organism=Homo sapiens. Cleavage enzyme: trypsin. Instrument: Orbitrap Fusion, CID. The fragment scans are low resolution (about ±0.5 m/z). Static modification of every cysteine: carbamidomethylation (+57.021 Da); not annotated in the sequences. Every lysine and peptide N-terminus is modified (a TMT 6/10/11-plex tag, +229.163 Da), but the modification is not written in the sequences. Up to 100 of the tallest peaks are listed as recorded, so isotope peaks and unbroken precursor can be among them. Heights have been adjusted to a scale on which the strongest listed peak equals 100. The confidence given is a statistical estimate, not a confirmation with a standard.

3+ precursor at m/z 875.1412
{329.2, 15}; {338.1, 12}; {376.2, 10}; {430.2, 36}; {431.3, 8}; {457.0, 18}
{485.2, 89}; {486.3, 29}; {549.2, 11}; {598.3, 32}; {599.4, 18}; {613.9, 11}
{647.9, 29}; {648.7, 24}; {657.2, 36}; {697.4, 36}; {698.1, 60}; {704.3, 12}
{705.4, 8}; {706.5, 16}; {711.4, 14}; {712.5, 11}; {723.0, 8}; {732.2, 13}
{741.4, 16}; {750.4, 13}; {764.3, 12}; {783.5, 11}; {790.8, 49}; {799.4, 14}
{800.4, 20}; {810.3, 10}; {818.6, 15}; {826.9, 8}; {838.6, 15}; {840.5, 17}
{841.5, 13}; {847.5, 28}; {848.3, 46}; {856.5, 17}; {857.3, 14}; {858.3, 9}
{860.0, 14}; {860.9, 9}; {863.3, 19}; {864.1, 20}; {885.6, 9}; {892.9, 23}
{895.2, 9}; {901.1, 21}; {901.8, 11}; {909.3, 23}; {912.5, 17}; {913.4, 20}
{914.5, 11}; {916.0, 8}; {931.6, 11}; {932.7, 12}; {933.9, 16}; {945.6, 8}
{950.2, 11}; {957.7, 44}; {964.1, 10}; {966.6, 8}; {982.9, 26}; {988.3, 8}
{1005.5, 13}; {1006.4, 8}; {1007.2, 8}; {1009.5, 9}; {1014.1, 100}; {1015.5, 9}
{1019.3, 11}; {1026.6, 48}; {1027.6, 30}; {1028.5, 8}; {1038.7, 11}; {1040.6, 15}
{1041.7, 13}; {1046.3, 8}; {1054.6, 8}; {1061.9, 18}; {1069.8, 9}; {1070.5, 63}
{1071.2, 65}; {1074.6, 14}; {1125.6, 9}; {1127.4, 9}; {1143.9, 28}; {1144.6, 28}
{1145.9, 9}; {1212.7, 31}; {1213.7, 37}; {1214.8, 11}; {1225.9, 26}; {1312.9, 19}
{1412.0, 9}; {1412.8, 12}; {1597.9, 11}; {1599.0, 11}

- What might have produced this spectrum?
  VTPGSGALQGQSVSVWELLFYR
How sure: confident

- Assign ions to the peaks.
  338.1 [y2]; 485.2 [y3]; 598.3 [y4]; 711.4 [y5]; 840.5 [y6]; 1026.6 [y7]; 1125.6 [y8]; 1212.7 [y9]; 764.3 [y12²⁺]; 856.5 [y14²⁺]; 913.4 [y15²⁺]; 329.2 [b1]; 430.2 [b2]; 912.5 [b8]; 1040.6 [b9]; 1312.9 [b12]; 657.2 [b12²⁺]; 706.5 [b13²⁺]; 1597.9 [b15]; 1070.5 [b19²⁺]; 1143.9 [b20²⁺]; 1009.5 [y7-NH3]; 697.4 [b13-H2O²⁺]; 790.8 [b15-H2O²⁺]; 799.4 [b7 or b15²⁺]; 431.3 [b2 isotope]; 486.3 [y3 isotope]; 1027.6 [y7 isotope]; 1599.0 [b15 isotope]